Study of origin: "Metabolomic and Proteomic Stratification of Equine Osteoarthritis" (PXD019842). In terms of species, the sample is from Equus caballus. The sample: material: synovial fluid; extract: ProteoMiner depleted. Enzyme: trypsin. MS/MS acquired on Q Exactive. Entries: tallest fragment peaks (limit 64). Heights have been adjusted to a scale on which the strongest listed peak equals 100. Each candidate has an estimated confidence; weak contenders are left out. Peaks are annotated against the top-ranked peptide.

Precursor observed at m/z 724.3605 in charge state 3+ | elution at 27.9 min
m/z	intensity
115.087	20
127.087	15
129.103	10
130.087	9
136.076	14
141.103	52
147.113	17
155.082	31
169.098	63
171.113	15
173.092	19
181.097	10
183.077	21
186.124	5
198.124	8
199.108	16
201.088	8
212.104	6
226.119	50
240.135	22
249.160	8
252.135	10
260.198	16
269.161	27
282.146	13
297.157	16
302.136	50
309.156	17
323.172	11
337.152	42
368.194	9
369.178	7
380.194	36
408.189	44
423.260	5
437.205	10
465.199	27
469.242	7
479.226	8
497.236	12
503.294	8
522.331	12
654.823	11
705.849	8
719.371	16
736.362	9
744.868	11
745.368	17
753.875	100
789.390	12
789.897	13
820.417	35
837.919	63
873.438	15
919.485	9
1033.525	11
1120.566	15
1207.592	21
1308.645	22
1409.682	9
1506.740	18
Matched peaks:
| m/z | ion |
|---|---|
| 147.113 | y1 |
| 503.294 | y4 |
| 719.371 | y6 |
| 820.417 | y7 |
| 919.485 | y8 |
| 1033.525 | y9 |
| 1120.566 | y10 |
| 1207.592 | y11 |
| 1308.645 | y12 |
| 654.823 | y12^2 |
| 1409.682 | y13 |
| 1506.740 | y14 |
| 753.875 | y14^2 |
| 789.390 | y15^2 |
| 837.919 | y16^2 |
| 873.438 | y17^2 |
| 201.088 | b2 |
| 497.236 | b6 |
| 129.103 | y1-H2O |
| 130.087 | y1-NH3 |
| 744.868 | y14-H2O^2 |
| 745.368 | y14-NH3^2 |
| 183.077 | b2-H2O |
| 337.152 | b4-H2O |
| 408.189 | b5-H2O |
| 479.226 | b6-H2O |
| 173.092 | a2 |
| 469.242 | a6 |
| 127.087 | internal GP-CO |
| 141.103 | internal PA-CO |
| 155.082 | internal GP |
| 169.098 | internal PA |
| 171.113 | internal PT-CO |
| 181.097 | internal PT-H2O |
| 199.108 | internal PT |
| 226.119 | internal AGP |
| 240.135 | internal PAA |
| 297.157 | internal AGPA |
| 789.897 | y15^2+i |
Sequences that fit:
#1 EAGPAAPAPTTSSNVTSERAEK: 0.99
Elemental formula: C89H147N27O36; Theoretical neutral mass: 2170.0502 Da; Cleavages seen: 15 of 21; Stretches of unproven order: E1-A2, G3-A5, S17-E18, R19-E21